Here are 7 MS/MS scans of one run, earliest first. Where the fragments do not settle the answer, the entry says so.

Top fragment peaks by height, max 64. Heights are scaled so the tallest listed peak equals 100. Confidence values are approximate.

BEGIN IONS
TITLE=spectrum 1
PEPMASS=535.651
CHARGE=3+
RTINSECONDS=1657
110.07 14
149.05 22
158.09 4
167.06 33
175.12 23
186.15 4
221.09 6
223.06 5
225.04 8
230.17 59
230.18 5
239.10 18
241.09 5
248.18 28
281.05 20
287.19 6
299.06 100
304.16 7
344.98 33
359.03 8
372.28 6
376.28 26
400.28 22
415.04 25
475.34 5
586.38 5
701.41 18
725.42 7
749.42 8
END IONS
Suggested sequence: (tmt)-GLVSDLK(tmt)EER with an M+1 precursor (prob. 99%)
Matched intensity: 28%
Bond coverage: 6 of 9
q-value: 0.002
Protein's organism: Danio rerio
Annotation: {"y1": 175.12, "y2": 304.16, "b1": 287.19, "b2": 400.28, "b4": 586.38, "b5": 701.41, "y1-NH3": 158.09, "a2": 372.28, "cleaved tag": 230.17}

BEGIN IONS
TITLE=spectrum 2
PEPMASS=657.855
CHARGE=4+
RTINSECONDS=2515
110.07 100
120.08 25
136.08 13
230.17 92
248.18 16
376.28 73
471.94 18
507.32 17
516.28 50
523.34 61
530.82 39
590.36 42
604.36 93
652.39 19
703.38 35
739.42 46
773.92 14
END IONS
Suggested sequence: (tmt)-SITGDK(tmt)FHSDTIESEFK(tmt) (prob. 99%)
Matched intensity: 86%
Bond coverage: 8 of 16
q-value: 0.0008
Protein's organism: Danio rerio
Annotation: {"y1": 376.28, "y2": 523.34, "y3": 652.39, "y4": 739.42, "b5": 703.38, "b6++": 530.82, "b7++": 604.36, "b10++": 773.92, "b10+++": 516.28, "imm. H": 110.07, "imm. F": 120.08, "cleaved tag": 230.17}

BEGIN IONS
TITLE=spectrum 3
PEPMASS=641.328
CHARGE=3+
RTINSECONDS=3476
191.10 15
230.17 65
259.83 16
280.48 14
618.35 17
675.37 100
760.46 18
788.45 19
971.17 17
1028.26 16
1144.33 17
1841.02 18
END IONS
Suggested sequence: (tmt)-SIMGGIEGQNTDVSLTA (prob. 90%)
Matched intensity: 71%
Bond coverage: 4 of 16
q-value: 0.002
Protein's organism: Danio rerio
Annotation: {"y2": 191.10, "b4": 618.35, "b5": 675.37, "b6": 788.45, "a6": 760.46, "cleaved tag": 230.17}

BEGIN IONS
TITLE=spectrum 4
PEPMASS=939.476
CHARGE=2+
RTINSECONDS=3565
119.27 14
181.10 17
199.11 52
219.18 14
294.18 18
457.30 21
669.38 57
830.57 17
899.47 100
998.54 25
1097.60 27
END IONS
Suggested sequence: (tmt)-LNPDTEVVC(cam)GAPTIY (prob. 90%)
Matched intensity: 82%
Bond coverage: 5 of 14
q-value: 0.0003
Protein's organism: Danio rerio
Annotation: {"b2": 457.30, "b4": 669.38, "b6": 899.47, "b7": 998.54, "b8": 1097.60, "PT-H2O internal": 181.10, "PT internal": 199.11}

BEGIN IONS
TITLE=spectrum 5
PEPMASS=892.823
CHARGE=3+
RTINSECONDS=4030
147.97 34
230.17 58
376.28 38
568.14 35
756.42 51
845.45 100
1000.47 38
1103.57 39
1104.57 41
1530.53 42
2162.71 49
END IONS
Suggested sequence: (tmt)-INNANFEAVVVTNTIPQEDK(tmt) with an M+2 precursor (prob. 60%)
Annotation: {"y1": 376.28, "y5": 845.45, "b5": 756.42, "b8": 1103.57, "cleaved tag": 230.17, "b8 isotope": 1104.57}

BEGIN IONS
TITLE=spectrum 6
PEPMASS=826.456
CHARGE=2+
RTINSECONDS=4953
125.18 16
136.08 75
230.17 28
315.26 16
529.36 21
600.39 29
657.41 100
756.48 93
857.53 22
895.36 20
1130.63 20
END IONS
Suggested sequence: (tmt)-ISVAGVTSANVEYL (prob. 90%)
Matched intensity: 87%
Bond coverage: 5 of 13
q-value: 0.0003
Protein's organism: Danio rerio
Annotation: {"b3": 529.36, "b4": 600.39, "b5": 657.41, "b6": 756.48, "b7": 857.53, "a1": 315.26, "imm. Y": 136.08, "cleaved tag": 230.17}

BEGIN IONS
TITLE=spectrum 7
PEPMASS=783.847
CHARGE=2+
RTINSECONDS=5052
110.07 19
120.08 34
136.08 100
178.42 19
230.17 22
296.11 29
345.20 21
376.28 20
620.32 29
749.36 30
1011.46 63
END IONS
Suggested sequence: (tmt)-DAGFEFDIC(cam)YT (prob. 80%)
Annotation: {"b1": 345.20, "b4": 620.32, "b5": 749.36, "b7": 1011.46, "imm. F": 120.08, "imm. Y": 136.08, "cleaved tag": 230.17}

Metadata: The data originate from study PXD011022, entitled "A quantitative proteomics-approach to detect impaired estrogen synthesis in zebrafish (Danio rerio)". Sample source (organism): Danio rerio. Conditions of this sample: material: liver; time: 21 days exposure. enzyme=trypsin. Instrument for these spectra: Q Exactive.